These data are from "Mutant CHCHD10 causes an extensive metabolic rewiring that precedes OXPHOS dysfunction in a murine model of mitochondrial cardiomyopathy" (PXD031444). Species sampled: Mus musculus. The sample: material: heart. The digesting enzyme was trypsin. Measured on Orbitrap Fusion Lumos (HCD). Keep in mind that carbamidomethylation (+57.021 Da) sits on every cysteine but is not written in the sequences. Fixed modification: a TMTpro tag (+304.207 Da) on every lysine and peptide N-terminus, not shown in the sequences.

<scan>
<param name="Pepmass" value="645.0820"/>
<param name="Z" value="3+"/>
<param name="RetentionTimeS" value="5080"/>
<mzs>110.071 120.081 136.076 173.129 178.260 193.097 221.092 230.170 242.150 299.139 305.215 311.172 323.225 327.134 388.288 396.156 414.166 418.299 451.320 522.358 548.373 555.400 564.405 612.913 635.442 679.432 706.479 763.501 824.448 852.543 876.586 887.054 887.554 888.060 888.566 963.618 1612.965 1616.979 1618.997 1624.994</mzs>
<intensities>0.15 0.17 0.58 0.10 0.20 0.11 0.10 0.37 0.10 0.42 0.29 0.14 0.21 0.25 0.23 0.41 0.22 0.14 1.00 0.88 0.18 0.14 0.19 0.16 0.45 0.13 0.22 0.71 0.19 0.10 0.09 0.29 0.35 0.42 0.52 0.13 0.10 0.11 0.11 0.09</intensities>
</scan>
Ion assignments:
451.32  y1
555.40  y4 2+
612.91  y5 2+
824.45  b5
120.08  imm. F
305.22  intact tag
Proposed sequence: GFLSDLLKK (favoured); alternatively YAGLDKLIK (outside chance)
Different peptides fit this precursor.
Measured neutral mass: 1932.224 Da